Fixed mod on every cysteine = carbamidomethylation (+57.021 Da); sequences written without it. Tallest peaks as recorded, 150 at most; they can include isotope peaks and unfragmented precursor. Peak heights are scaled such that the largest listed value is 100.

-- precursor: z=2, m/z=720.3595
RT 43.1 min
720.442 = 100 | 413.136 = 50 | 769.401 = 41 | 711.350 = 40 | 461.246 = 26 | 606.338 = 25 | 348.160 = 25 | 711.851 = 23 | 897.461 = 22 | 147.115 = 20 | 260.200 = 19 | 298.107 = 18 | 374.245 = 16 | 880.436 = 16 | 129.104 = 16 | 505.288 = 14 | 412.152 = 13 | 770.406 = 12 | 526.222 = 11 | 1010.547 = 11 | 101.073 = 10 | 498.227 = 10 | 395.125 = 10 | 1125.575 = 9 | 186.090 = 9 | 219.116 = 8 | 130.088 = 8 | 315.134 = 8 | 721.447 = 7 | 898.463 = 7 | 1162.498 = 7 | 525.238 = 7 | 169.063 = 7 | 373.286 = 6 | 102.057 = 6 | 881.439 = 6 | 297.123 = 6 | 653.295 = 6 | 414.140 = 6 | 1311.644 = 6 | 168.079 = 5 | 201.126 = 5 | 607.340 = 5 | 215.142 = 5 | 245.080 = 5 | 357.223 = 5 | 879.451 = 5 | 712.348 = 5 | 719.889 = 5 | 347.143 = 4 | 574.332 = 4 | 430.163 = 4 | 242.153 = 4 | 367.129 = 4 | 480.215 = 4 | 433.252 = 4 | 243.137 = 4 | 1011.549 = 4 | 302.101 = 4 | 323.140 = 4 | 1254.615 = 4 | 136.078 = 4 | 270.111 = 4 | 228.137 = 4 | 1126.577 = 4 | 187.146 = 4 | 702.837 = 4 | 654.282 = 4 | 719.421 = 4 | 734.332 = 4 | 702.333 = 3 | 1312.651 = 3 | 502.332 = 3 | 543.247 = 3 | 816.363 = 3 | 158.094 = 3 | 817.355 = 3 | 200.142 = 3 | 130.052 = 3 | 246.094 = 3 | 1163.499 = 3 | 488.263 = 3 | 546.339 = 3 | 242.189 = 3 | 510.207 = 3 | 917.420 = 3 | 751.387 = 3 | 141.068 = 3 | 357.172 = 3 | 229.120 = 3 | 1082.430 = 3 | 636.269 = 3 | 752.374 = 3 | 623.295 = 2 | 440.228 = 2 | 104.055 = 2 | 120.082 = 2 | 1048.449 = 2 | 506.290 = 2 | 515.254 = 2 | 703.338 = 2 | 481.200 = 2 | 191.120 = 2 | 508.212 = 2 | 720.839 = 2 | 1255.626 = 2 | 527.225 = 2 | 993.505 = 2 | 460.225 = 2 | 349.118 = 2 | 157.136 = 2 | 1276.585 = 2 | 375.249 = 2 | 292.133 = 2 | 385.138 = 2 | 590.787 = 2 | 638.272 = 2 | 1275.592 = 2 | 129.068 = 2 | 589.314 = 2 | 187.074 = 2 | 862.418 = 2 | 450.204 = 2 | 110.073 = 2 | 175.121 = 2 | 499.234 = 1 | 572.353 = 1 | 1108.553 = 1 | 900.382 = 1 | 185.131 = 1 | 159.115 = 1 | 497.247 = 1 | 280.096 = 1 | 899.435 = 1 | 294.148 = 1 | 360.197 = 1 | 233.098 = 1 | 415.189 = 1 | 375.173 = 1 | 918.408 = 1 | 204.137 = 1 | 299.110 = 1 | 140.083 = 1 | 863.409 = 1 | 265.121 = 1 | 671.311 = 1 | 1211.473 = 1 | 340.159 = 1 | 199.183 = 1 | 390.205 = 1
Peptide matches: {"QGEDLQYTMNLK": "90%"}
Molecular formula: C61H98N16O22S
Calculated mass: 1438.6762 Da
Precursor error: +19.6 ppm
Observed mass: 1438.704 Da
Annotated peaks: a1 101.073; immonium E 102.057; immonium M 104.055; y1-H2O 129.104; y1-NH3 130.088; immonium Y 136.078; y1 147.115; a2 158.094; b2-H2O 168.079; b2-NH3 169.063; b2 186.090; internal-GE 187.074; internal-NL-CO 200.142; internal-DL-CO 201.126; internal-NL 228.137; internal-DL 229.120; internal-TM 233.098; internal-LQ 242.153; y2-H2O 242.189; internal-ED 245.080; internal-MN 246.094; y2 260.200; internal-YT 265.121; internal-QY 292.133; b3-H2O 297.123; b3-NH3 298.107; b3-NH3 M+1 299.110; internal-GED 302.101; b3 315.134; internal-TMN 347.143; y3 374.245; y3 M+1 375.249; b4-H2O 412.152; b4-NH3 413.136; b4-NH3 M+1 414.140; internal-GEDL 415.189; b4 430.163; y7-H2O(2+) 440.228; internal-TMNL 460.225; y4-NH3 488.263; y4 505.288; y4 M+1 506.290; internal-YTMN 510.207; a5 515.254; b5-H2O 525.238; b5-NH3 526.222; b5-NH3 M+1 527.225; b5 543.247; y5-NH3 589.314; y5 606.338; y5 M+1 607.340; b6-H2O 653.295; b6-NH3 654.282; b6 671.311; prec-H2O(2+) 711.350; prec-H2O(2+) M+1 711.851; prec-H2O(2+) M+2 712.348; y6-H2O 751.387; y6-NH3 752.374; y6 769.401; y6 M+1 770.406; b7-H2O 816.363; b7-NH3 817.355; y7-H2O 879.451; y7-NH3 880.436; y7-NH3 M+1 881.439; y7 897.461; y7 M+1 898.463; b8-H2O 917.420; y8 1010.547; y8 M+1 1011.549; b9-H2O 1048.449; y9-NH3 1108.553; y9 1125.575; y9 M+1 1126.577; b10-H2O 1162.498; b10-H2O M+1 1163.499; y10 1254.615; y10 M+1 1255.626; b11-H2O 1275.592; b11-H2O M+1 1276.585; y11 1311.644; y11 M+1 1312.651

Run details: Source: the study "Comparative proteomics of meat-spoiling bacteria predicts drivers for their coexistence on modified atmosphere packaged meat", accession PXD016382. Sample conditions: material: bacterial cells; medium: meat simulation medium; time: exponential growth phase. Protease used: trypsin. How were the spectra acquired? On Q Exactive HF-X, using HCD.